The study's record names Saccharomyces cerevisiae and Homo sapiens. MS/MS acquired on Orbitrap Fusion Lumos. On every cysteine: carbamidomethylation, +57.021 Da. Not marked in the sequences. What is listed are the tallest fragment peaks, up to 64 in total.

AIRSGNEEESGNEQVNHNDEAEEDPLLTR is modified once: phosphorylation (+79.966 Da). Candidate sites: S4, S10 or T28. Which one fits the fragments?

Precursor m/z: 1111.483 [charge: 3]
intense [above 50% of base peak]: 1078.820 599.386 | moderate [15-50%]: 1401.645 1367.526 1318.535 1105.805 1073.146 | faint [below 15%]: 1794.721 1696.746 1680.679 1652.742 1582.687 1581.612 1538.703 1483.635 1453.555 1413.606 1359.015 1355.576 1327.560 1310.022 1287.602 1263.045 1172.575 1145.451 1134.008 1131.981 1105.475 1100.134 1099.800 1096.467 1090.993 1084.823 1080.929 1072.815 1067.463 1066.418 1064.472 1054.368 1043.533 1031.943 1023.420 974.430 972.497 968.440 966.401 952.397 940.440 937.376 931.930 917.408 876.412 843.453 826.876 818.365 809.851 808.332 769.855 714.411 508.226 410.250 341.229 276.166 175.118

The modification is assigned to S4: AIRS[+79.9663]GNEEESGNEQVNHNDEAEEDPLLTR. Localization to S4 is in line with b7 at 808.332, b9 at 1066.418 and y20^2 at 1134.008; localization to S10 is not. S4 accounts for y5 at 599.386, y13^2 at 769.855 and y12 at 1401.645, which T28 cannot do.

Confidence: 0.99
Assigned peaks: {"y5": 599.39, "precursor-98^3": 1078.82, "precursor-17^3": 1105.81, "b24^2": 1367.53, "b24-98^2": 1318.54, "y12": 1401.65, "precursor-18^3": 1105.48, "y13^2": 769.86, "b23^2": 1310.02, "y11": 1287.60, "y10": 1172.58, "y14^2": 826.88, "y14": 1652.74, "y9": 1043.53, "b24-17^2": 1359.02, "b18^2": 1023.42, "b19^2": 1080.93, "b9": 1066.42, "b19-98^2": 1031.94, "y8": 972.50, "y6": 714.41, "y7": 843.45, "y20^2": 1134.01, "b15": 1680.68, "y1": 175.12, "b17^2": 966.40, "b16": 1794.72, "b7": 808.33, "y13": 1538.70, "b3": 341.23, "b14": 1581.61, "b16-98": 1696.75, "b8": 937.38, "b20^2": 1145.45, "b13": 1453.56, "y23^2": 1327.56, "y16-17^2": 931.93, "b4-98": 410.25, "y16^2": 940.44, "b18-98^2": 974.43, "b20-98^2": 1096.47, "b9-98": 968.44, "b17-98^2": 917.41, "y15^2": 876.41, "y14-17^2": 818.37, "y22^2": 1263.05, "b14-98": 1483.64, "b13-98": 1355.58, "b21-98^2": 1131.98, "y2": 276.17, "b4": 508.23}